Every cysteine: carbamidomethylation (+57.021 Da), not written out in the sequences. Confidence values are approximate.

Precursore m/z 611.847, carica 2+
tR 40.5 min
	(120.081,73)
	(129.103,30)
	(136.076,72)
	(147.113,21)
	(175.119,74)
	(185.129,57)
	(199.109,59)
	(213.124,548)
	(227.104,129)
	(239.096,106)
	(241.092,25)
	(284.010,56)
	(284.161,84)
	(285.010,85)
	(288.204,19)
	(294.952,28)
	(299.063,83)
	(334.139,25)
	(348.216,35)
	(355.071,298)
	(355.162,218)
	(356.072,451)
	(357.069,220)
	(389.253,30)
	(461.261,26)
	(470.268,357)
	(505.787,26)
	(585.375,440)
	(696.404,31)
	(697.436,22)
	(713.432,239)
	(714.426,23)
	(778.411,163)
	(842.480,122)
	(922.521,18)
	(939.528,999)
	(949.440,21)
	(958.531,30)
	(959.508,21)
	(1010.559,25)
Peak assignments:
y1	175.119
y2	288.204
y3	389.253
y5	585.375
y6	713.432
y7	842.480
y8	939.528
y8++	470.268
y9	1010.559
y9++	505.787
b2	213.124
b3	284.161
y6-NH3	696.404
y6-H2O++	348.216
y8-H2O++	461.261
a2	185.129
internal PE-CO	199.109
internal PE	227.104
internal PEQ	355.162
Ranked matches:
1. (ac)-GLAPEQPVTLR: 99%
Molecular formula: C54H91N15O17; Calculated monoisotopic mass: 1221.6717 Da; Cleavages seen: 8 of 10

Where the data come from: The sample analysed here came from Homo sapiens. The protease here was trypsin. Tandem mass spectra were obtained by HCD.